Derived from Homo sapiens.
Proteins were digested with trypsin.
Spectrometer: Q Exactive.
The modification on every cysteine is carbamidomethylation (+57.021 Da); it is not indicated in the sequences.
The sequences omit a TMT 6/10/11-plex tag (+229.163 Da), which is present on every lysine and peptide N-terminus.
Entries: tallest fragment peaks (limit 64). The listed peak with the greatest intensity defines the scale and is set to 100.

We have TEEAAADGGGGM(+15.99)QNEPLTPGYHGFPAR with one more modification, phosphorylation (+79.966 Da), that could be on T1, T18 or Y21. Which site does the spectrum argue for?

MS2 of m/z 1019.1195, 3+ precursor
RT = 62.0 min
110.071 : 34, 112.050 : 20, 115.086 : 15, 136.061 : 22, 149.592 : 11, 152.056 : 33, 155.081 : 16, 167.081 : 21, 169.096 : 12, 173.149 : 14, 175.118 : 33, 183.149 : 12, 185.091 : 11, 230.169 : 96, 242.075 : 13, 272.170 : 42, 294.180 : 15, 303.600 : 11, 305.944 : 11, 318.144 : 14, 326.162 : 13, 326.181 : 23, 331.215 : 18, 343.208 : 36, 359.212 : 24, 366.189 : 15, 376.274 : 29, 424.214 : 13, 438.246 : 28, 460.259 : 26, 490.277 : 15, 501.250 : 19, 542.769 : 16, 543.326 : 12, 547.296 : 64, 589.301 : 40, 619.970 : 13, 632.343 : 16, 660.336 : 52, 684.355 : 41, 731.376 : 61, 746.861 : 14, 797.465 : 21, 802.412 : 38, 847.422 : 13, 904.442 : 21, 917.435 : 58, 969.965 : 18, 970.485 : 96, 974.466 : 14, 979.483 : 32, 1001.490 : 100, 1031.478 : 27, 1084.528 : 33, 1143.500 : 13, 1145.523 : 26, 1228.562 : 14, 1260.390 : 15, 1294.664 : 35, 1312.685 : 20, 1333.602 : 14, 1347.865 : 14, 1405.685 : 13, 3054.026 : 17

The evidence from y9²⁺ at 501.250, y8 at 904.442 and y9 at 1001.490 fits T18 and not Y21. T18 fits b4 at 660.336, b5 at 731.376 and b7 at 917.435; the alternative, T1, fails to. The position is T18, as in TEEAAADGGGGM(+15.99)QNEPLT(+79.97)PGYHGFPAR.

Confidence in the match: very high
Peak identities: {"110.071": "immonium H", "155.081": "int(PG)", "169.096": "int(PA)", "175.118": "y1", "230.169": "intact tag", "318.144": "int(PGY)", "326.181": "y3-NH3", "331.215": "b1", "343.208": "y3", "424.214": "y7²⁺", "460.259": "b2", "490.277": "y4", "501.250": "y9²⁺", "542.769": "y10-H3PO4²⁺", "547.296": "y5", "589.301": "b3", "632.343": "a4", "660.336": "b4", "684.355": "y6", "731.376": "b5", "802.412": "b6", "847.422": "y7", "904.442": "y8", "917.435": "b7", "974.466": "b8", "1001.490": "y9", "1031.478": "b9", "1084.528": "y10-H3PO4", "1145.523": "b11", "1228.562": "b12-CH4SO", "1294.664": "y12-H3PO4"}